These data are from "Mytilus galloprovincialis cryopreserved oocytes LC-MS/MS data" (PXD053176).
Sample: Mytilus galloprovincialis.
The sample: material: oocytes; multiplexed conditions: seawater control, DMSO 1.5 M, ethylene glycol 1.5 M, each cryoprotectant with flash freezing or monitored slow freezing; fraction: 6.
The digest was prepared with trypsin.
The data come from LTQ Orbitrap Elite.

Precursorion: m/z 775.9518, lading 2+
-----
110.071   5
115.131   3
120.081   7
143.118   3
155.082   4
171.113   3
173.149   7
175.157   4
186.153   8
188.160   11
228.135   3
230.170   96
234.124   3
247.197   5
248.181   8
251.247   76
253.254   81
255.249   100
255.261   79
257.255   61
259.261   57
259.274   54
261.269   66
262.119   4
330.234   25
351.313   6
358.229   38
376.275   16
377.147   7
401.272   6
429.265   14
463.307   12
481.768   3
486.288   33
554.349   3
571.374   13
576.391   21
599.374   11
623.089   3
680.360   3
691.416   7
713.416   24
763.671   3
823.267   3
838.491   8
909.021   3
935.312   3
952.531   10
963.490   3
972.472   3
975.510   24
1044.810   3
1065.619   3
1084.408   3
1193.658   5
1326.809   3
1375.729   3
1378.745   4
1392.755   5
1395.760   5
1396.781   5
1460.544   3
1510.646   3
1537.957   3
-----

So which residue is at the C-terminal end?
That is lysine (K).

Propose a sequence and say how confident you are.
(+229.16)-QAGINFDLSK(+229.16) (confidence 99%)

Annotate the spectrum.
376.28	y1
463.31	y2
576.39	y3
691.42	y4
838.49	y5
952.53	y6
1065.62	y7
358.23	b1
429.27	b2
486.29	b3
599.37	b4
713.42	b5
975.51	b7
330.23	a1
401.27	a2
571.37	a4
377.15	internal NFD
120.08	imm(F)
230.17	whole tag

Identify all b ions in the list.
b1, b2, b3, b4, b5 and b7.

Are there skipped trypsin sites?
Missed sites: 0.